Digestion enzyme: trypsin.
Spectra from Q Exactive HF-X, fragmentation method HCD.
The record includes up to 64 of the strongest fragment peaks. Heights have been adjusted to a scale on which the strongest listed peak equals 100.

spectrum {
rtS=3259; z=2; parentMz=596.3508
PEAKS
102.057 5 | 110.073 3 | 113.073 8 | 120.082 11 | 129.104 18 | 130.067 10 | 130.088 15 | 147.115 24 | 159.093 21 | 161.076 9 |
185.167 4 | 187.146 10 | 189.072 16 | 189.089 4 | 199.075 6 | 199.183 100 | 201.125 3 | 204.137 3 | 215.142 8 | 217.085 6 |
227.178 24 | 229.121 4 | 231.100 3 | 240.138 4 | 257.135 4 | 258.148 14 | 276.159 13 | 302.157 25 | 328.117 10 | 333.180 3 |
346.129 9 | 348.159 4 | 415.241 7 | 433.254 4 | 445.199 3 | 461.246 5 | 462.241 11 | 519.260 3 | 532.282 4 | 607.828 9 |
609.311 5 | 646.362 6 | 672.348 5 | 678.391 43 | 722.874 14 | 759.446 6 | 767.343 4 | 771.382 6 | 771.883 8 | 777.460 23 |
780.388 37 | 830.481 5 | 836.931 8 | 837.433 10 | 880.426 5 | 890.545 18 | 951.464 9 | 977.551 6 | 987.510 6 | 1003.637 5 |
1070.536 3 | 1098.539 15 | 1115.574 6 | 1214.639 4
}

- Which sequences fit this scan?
  * GMIIVPSYLAK (prob. 99%)

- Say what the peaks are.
  y6 at 678.39, b3 at 302.16, y1 at 147.12, y7 at 777.46, y1-18 at 129.10, y8 at 890.55, b2 at 189.07, y1-17 at 130.09, a2 at 161.08, b4 at 415.24, y7-18 at 759.45, internal PSYL at 461.25, y9 at 1003.64, internal PSY at 348.16, internal PSYLA at 532.28, y2-17 at 201.13

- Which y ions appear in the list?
  y1, y6, y7, y8 and y9.

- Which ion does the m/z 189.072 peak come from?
  The m/z 189.072 peak is b2, meaning the first 2 residues (GM), charge 1+.

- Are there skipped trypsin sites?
  It has none.

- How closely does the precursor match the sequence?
  A theoretical m/z of 596.3439 puts the error at +11.5 ppm.